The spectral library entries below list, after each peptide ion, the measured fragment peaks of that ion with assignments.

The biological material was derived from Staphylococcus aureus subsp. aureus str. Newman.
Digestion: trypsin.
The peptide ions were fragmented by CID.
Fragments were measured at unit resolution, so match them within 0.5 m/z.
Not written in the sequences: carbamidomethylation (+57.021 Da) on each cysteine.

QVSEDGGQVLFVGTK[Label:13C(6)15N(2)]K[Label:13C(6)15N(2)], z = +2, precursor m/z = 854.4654
431.3 -> I=2 y4-H2O
448.3 -> I=2
449.3 -> I=11 y4
541.3 -> I=11 b5-H2O
542.3 -> I=2
548.4 -> I=8 y5
559.3 -> I=2 b5
574.7 -> I=7
575.4 -> I=31 y11^2+
633.0 -> I=12 y12^2+
656.4 -> I=2 b7-NH3
673.2 -> I=2 b7
694.6 -> I=5
695.5 -> I=18 y6
697.6 -> I=3 y13^2+
732.2 -> I=2
739.7 -> I=2
740.9 -> I=29 y14^2+
768.4 -> I=2
777.5 -> I=5
783.6 -> I=2
784.5 -> I=4 b8-NH3
786.4 -> I=2
789.9 -> I=2
790.6 -> I=5
807.7 -> I=5
808.6 -> I=20 y7
809.4 -> I=2 y7 isotope
810.2 -> I=2
823.7 -> I=2
827.8 -> I=5
832.4 -> I=2
836.7 -> I=74
837.6 -> I=13
845.6 -> I=100 prec-H2O^2+
846.5 -> I=3
865.4 -> I=3
882.5 -> I=2 b9-H2O
883.5 -> I=19 b9-NH3
884.5 -> I=2 b9-NH3 isotope
907.7 -> I=10 y8
995.5 -> I=5 b10-H2O
996.6 -> I=7 b10-NH3
1013.7 -> I=4 b10
1032.6 -> I=2
1035.8 -> I=5 y9
1092.8 -> I=6 y10
1131.8 -> I=5 y11-H2O
1132.8 -> I=2
1142.8 -> I=3 b11-H2O
1143.7 -> I=4 b11-NH3
1148.9 -> I=6
1149.8 -> I=28 y11
1160.7 -> I=2 b11
1241.7 -> I=4 b12-H2O
1242.8 -> I=3
1259.7 -> I=4 b12
1264.8 -> I=10 y12
1379.6 -> I=3
1393.8 -> I=2 y13
1422.7 -> I=3
1479.9 -> I=2
1480.9 -> I=10 y14
1535.9 -> I=2 b15-H2O
Assignment confidence: 99%